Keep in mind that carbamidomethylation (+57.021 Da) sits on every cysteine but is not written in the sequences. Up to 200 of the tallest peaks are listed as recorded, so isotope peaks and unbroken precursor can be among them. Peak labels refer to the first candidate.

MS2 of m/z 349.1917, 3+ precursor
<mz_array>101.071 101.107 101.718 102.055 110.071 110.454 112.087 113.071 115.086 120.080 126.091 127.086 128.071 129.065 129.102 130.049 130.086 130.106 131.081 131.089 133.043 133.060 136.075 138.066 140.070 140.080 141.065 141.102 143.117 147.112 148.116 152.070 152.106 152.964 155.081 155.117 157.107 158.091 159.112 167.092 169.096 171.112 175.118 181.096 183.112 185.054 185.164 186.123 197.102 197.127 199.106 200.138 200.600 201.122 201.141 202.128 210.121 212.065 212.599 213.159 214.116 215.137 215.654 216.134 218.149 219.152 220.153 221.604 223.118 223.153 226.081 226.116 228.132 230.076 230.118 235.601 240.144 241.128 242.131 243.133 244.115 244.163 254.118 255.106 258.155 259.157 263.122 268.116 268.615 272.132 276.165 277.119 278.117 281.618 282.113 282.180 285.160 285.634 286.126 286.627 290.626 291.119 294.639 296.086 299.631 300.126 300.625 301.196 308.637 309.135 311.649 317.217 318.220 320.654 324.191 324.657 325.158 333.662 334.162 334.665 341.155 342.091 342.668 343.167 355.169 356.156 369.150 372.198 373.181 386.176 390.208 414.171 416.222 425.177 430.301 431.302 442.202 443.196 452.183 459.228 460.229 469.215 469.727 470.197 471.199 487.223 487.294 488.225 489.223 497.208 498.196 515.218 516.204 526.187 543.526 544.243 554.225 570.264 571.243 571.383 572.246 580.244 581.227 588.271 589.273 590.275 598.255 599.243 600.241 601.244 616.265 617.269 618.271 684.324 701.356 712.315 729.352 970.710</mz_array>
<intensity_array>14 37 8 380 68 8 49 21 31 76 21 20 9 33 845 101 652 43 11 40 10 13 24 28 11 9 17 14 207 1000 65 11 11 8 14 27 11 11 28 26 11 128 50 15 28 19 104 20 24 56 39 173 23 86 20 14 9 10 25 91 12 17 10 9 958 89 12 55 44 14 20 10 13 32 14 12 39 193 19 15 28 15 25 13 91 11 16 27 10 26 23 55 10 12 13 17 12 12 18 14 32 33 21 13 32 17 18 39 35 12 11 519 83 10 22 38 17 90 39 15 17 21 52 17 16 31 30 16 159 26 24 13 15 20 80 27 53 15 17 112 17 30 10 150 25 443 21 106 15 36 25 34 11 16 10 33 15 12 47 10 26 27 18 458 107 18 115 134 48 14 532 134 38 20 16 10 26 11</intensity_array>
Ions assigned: 147.112 y1; 218.149 y2; 317.217 y3; 159.112 y3^2; 430.301 y4; 215.654 y4^2; 258.155 b2; 373.181 b3; 487.223 b4; 244.115 b4^2; 616.265 b5; 308.637 b5^2; 729.352 b6; 129.102 y1-H2O; 130.086 y1-NH3; 200.138 y2-H2O; 201.122 y2-NH3; 240.144 b2-H2O; 241.128 b2-NH3; 355.169 b3-H2O; 356.156 b3-NH3; 469.215 b4-H2O; 470.197 b4-NH3; 235.601 b4-NH3^2; 598.255 b5-H2O; 599.243 b5-NH3; 299.631 b5-H2O^2; 300.126 b5-NH3^2; 459.228 a4; 588.271 a5; 701.356 a6; 143.117 int. VA-CO; 171.112 int. VA; 185.164 int. IV-CO; 213.159 int. IV; 215.137 int. EI-CO; 230.076 int. DN; 243.133 int. EI; 272.132 int. RD; 386.176 int. RDN; 515.218 int. RDNE; 101.107 imm(K); 102.055 imm(E); 112.087 imm(R-NH3); 130.106 y1-H2O M+1; 131.089 y1-NH3 M+1; 148.116 y1 M+1; 201.141 y2-H2O M+1; 202.128 y2-NH3 M+1; 219.152 y2 M+1; 220.153 y2 M+2; 242.131 b2-NH3 M+1; 259.157 b2 M+1; 309.135 b5^2 M+1; 318.220 y3 M+1; 431.302 y4 M+1; 460.229 a4 M+1; 471.199 b4-NH3 M+1; 488.225 b4 M+1; 489.223 b4 M+2; 589.273 a5 M+1; 590.275 a5 M+2; 600.241 b5-NH3 M+1; 601.244 b5-NH3 M+2; 617.269 b5 M+1; 618.271 b5 M+2
Peptide candidates:
* TRDNEIVAK | high
Elemental formula: C43H76N14O16
Theoretical neutral mass: 1044.5564 Da
Bonds covered: 7 of 8
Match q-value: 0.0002

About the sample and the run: The proteins underwent trypsin digestion. The fragmentation method was HCD, and the measurements were made on Q Exactive HF.